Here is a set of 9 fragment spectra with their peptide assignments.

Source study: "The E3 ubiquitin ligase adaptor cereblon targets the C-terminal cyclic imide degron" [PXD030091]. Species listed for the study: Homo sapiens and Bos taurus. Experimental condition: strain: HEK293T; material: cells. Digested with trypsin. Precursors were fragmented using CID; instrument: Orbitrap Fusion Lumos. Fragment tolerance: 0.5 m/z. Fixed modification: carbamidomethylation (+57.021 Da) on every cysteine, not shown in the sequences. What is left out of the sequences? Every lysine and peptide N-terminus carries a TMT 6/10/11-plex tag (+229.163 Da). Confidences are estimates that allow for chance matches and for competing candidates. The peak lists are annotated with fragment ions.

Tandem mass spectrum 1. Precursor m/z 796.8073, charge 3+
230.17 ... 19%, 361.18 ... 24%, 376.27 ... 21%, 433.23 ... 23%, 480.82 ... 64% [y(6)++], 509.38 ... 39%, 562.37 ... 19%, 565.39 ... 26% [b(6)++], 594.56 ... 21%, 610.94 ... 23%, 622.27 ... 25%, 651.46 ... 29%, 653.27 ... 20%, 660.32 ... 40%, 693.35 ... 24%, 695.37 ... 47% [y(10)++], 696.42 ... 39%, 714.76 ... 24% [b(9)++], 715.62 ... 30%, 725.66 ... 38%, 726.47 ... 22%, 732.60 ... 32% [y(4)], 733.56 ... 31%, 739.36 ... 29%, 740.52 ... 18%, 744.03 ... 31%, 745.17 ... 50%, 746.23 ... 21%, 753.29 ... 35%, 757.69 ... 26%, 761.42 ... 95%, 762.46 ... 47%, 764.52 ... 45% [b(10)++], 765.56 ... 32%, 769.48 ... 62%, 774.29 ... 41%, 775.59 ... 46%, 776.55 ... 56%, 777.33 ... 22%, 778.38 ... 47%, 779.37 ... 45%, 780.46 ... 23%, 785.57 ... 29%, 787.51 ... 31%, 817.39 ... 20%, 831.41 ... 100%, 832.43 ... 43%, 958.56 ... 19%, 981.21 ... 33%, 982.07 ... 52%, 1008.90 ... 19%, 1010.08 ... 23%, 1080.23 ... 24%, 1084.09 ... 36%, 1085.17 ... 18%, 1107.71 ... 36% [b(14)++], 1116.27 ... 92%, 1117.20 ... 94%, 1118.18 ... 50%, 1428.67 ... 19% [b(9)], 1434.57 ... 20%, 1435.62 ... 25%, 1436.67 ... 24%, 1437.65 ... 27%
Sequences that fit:
1. LSNKVEAIDVEEAKR: very likely, 90%

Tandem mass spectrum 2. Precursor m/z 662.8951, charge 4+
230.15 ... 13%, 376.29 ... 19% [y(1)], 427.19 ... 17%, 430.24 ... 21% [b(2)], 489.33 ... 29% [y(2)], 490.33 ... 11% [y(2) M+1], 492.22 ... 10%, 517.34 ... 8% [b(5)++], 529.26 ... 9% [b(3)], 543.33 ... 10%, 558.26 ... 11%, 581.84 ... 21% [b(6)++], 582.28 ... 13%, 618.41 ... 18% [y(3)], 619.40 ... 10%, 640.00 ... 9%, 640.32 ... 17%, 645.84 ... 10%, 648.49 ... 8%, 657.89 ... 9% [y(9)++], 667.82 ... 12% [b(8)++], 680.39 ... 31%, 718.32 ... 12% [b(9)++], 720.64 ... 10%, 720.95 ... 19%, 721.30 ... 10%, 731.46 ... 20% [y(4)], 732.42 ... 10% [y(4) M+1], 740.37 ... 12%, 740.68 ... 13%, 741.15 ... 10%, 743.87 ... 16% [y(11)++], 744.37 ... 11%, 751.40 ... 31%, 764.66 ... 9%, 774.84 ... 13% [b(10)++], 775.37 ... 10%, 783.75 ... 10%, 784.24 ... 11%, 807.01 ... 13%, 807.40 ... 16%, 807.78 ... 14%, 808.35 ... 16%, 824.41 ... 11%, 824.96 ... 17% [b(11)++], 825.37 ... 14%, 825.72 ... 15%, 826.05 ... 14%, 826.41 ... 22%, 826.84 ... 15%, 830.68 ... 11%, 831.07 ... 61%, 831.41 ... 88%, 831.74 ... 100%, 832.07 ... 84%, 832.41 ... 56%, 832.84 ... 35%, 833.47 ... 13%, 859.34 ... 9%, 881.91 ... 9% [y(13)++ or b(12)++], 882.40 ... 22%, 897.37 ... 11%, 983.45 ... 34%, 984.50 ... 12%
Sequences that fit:
1. AEVKFEGDTLVNRIELK: near certain, 99%

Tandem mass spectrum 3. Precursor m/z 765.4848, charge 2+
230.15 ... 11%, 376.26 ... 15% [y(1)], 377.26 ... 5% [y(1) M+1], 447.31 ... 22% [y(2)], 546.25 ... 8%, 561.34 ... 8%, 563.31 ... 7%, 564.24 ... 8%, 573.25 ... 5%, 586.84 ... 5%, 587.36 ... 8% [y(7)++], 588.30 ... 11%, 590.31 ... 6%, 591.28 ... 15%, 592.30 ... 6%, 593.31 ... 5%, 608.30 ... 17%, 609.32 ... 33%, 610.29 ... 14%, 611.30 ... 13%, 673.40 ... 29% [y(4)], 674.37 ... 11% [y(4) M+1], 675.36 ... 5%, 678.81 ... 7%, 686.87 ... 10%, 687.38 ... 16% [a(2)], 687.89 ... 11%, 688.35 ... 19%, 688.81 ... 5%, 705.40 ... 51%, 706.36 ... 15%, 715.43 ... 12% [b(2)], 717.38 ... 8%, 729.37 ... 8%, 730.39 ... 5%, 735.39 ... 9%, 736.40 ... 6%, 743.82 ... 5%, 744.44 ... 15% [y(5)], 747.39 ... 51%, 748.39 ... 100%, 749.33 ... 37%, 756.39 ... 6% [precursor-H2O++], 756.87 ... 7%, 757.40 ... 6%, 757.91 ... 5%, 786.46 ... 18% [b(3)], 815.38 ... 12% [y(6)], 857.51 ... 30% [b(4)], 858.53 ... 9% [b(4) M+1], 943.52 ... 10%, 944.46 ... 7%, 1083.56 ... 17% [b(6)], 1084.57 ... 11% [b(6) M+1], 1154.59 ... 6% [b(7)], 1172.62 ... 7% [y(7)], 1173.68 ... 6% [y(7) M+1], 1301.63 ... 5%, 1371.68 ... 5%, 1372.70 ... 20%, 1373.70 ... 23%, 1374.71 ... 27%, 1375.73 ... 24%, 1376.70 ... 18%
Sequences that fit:
1. QKAAPEAK: near certain, 99%

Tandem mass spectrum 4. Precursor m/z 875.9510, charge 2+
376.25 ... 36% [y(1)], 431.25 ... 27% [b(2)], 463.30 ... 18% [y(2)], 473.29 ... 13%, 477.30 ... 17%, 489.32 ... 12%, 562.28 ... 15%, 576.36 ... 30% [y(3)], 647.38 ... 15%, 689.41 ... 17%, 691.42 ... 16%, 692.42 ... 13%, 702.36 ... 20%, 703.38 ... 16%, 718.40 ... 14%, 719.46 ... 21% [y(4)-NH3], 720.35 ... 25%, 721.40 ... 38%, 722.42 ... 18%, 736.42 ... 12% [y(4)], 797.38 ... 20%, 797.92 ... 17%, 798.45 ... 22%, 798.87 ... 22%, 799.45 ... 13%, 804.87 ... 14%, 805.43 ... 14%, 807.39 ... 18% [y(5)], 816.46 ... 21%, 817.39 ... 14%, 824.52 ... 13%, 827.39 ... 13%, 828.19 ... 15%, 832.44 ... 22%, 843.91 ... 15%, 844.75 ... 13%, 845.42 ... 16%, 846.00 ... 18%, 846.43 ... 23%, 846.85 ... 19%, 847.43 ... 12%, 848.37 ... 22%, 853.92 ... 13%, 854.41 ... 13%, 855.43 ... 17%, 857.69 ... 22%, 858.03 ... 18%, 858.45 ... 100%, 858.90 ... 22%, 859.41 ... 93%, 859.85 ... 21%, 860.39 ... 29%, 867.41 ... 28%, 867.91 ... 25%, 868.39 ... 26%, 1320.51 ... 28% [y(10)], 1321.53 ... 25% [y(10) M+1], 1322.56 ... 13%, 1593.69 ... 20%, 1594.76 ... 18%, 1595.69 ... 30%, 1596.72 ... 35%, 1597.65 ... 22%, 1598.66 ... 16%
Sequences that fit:
1. SNPGNNMACISK: very likely, 90%

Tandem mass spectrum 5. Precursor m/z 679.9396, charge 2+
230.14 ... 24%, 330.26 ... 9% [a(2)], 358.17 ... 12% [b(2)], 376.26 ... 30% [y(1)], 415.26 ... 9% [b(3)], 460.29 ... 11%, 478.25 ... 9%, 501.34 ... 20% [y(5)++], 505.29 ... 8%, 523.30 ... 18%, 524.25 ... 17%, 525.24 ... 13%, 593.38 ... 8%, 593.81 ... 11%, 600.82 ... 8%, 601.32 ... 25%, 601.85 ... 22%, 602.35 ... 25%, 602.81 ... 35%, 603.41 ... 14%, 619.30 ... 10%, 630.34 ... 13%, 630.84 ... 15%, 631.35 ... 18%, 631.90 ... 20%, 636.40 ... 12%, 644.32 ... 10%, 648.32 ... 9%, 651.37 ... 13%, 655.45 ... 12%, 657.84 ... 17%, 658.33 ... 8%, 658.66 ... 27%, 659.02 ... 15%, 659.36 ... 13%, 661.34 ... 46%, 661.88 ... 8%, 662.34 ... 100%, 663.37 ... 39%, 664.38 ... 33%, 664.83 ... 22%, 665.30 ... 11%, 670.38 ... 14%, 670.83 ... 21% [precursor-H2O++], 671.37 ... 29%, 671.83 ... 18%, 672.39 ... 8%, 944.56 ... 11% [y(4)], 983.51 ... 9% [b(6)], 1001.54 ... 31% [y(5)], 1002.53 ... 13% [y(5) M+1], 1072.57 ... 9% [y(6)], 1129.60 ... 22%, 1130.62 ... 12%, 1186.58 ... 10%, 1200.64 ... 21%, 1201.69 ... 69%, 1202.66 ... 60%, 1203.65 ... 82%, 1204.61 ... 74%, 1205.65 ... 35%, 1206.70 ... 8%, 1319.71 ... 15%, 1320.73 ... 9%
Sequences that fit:
1. GAGPNKK: very likely, 90%

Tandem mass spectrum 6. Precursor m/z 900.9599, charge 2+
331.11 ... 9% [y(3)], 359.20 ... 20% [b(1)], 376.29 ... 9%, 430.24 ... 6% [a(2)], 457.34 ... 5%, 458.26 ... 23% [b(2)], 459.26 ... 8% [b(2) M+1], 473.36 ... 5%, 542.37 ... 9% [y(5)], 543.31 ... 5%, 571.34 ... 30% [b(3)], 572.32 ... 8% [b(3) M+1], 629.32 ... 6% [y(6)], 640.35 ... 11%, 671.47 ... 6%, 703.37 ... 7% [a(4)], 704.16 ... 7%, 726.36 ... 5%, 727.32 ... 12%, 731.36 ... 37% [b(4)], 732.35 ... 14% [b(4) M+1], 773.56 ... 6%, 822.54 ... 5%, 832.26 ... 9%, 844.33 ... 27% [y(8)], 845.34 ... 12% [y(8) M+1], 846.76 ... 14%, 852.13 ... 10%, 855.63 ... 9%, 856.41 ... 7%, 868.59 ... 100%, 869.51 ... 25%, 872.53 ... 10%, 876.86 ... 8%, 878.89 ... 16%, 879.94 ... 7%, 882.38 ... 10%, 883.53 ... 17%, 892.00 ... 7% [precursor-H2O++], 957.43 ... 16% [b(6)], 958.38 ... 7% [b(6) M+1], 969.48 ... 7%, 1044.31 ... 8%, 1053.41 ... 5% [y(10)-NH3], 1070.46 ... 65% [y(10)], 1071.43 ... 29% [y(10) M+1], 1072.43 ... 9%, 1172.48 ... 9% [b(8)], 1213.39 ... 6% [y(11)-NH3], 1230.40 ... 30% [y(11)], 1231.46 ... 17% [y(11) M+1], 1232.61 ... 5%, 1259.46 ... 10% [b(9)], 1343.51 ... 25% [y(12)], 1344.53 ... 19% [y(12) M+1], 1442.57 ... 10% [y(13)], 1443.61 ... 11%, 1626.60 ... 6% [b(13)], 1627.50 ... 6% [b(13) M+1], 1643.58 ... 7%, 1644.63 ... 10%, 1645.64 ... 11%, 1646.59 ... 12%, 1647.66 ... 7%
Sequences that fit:
1. EVLCPESQSPNGVR: near certain, 99%

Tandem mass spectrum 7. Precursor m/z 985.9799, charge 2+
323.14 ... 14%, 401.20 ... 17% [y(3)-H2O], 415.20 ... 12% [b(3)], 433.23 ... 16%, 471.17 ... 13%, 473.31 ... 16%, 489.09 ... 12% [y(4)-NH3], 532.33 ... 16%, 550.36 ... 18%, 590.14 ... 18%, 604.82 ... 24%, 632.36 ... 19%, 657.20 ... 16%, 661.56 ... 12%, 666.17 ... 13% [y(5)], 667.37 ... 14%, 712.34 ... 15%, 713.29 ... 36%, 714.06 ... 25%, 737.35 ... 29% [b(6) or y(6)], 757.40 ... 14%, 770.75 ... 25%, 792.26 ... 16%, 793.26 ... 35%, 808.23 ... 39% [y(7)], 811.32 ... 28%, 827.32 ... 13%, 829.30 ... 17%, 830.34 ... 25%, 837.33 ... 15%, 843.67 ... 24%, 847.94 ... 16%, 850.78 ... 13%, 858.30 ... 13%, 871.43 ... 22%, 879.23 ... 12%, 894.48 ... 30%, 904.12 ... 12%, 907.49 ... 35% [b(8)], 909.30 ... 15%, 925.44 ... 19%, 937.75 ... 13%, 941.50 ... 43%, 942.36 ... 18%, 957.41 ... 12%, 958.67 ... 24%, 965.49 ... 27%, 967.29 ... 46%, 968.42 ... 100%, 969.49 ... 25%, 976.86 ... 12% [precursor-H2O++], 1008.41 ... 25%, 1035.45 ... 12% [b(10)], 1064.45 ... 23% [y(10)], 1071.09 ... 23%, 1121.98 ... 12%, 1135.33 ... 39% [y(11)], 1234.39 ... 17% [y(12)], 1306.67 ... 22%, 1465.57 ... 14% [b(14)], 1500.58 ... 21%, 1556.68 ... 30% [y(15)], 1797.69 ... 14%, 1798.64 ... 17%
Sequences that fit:
1. AGGPPQVAGAQAACSEDR: near certain, 99%

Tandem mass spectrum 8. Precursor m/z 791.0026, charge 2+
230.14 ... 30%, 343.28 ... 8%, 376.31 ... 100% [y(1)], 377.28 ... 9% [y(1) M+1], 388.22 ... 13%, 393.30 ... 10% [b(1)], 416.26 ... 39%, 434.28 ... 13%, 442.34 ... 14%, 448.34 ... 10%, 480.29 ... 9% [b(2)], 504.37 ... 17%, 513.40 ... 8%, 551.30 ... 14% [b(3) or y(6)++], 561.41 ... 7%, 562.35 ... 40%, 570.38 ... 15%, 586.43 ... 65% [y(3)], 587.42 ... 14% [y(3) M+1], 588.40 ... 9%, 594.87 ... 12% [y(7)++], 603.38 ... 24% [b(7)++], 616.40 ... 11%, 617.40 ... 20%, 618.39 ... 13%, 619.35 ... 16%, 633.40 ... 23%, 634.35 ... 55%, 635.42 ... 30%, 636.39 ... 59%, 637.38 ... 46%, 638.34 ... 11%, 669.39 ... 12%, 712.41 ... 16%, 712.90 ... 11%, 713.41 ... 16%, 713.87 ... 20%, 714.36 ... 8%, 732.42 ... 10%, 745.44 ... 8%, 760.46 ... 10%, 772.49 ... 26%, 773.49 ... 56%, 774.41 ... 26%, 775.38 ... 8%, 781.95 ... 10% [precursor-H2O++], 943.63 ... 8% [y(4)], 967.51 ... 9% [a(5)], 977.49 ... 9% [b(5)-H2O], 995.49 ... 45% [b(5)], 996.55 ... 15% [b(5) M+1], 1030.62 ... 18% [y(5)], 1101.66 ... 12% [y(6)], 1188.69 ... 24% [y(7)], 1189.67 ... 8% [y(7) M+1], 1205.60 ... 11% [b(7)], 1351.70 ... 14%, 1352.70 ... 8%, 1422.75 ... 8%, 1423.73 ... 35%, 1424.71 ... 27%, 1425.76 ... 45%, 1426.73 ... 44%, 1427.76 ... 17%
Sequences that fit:
1. YSASKPLK: near certain, 99%

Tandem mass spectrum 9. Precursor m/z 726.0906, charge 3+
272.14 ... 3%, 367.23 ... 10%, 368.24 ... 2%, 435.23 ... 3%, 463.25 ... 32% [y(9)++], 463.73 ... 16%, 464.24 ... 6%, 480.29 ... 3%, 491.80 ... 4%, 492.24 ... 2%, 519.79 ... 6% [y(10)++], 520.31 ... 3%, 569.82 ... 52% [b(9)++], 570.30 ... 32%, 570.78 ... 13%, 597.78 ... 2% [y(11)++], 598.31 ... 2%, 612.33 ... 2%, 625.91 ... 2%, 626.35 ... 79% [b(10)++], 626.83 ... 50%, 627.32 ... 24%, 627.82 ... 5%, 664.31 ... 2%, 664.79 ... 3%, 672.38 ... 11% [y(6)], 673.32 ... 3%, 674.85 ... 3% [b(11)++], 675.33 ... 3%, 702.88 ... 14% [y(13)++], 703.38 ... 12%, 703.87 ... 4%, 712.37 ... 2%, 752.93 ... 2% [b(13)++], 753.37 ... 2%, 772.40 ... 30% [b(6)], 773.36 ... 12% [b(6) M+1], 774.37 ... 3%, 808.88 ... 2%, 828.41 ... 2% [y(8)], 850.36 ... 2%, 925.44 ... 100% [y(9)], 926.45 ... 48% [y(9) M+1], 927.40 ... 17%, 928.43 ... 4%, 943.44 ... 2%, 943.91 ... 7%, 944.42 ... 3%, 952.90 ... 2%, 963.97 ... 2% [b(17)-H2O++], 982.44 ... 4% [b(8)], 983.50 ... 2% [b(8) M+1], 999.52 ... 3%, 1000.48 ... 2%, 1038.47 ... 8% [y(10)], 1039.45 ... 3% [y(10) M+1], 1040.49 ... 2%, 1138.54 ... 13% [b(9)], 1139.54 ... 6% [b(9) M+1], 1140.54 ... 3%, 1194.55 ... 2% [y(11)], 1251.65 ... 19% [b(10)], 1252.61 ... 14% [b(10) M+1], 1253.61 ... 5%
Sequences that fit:
1. VLDSGAPIRIPVGPETLGR: very likely, 90%